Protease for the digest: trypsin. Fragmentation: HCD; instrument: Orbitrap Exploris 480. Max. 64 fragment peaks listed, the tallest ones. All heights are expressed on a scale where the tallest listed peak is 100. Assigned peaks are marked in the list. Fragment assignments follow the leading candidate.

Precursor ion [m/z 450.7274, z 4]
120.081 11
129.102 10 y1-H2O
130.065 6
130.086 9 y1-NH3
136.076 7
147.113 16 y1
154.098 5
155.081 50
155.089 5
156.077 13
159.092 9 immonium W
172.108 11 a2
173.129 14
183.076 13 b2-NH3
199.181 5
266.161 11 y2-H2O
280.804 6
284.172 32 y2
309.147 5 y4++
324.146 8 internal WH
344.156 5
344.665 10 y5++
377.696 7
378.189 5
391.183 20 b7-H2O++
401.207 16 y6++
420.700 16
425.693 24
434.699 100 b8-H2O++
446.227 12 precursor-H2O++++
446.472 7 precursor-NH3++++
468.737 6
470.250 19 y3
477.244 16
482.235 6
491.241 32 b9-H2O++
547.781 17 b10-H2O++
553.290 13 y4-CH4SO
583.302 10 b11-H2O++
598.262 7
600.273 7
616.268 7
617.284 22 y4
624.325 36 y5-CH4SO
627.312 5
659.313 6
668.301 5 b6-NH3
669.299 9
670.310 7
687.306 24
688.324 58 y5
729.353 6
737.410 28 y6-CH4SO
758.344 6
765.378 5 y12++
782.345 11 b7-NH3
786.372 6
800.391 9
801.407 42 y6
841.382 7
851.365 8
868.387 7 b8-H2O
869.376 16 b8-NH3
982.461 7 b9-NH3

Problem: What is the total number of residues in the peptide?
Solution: A total of 15 residues.

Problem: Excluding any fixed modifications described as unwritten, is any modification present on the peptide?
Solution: Yes (oxidation on M12).

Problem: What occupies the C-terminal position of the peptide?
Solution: That is lysine (K).

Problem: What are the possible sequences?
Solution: QAAERENSILAM[Oxidation]WHK, probability 99%

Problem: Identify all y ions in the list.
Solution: y1, y2, y3, y4, y5, y6 and y12.

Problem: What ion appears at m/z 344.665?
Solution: The ion at m/z 344.665 is y5++, corresponding to the last 5 residues (AMWHK), charge 2+.

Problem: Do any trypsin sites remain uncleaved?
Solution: 1 missed, following R5.